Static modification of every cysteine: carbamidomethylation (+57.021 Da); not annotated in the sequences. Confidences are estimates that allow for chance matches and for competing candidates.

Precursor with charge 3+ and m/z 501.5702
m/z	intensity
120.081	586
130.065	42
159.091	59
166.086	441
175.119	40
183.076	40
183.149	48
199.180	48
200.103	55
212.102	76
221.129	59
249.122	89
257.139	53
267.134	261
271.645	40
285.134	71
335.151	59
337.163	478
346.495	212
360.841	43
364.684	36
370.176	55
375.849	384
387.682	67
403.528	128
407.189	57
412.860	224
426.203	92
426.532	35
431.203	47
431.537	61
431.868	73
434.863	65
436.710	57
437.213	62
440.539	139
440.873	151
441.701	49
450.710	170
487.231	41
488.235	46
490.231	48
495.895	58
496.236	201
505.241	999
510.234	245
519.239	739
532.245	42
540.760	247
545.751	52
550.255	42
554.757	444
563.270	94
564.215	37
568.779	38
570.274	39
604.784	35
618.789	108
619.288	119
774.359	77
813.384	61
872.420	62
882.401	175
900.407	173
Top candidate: HFREWGSHAQTF
ID confidence: 0.99
Competing matches: none in contention
Modifications: none; Formula: C69H91N21O18; Precursor mass error: +2.4 ppm; Matched intensity: 52%; Bonds covered: 8 of 11; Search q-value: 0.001; From protein: Beta-crystallin A4 (CRYBA4, P11842); Measured neutral mass: 1501.689 Da; Termini: one end was not made by the enzyme; Order not shown by the fragments: H1-F2, R3-E4, W5-G6
Explained peaks: 166.086 y(1) | 267.134 y(2) | 285.134 b(2) | 570.274 b(4) | 813.384 b(6) | 407.189 b(6)++ | 900.407 b(7) | 450.710 b(7)++ | 519.239 b(8)++ | 554.757 b(9)++ | 618.789 b(10)++ | 249.122 y(2)-H2O | 370.176 b(5)-NH3++ | 882.401 b(7)-H2O | 441.701 b(7)-H2O++ | 510.234 b(8)-H2O++ | 545.751 b(9)-H2O++ | 257.139 a(2) | 872.420 a(7) | 495.895 precursor-NH3+++ | 200.103 AQ internal | 337.163 HAQ internal | 120.081 imm(F) | 159.091 imm(W) | 619.288 b(10)++ isotope

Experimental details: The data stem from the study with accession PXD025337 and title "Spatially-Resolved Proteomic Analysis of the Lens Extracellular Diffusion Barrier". The sample was taken from Bos taurus. Digestion was done with trypsin. Recorded with HCD fragmentation (instrument: Q Exactive Plus).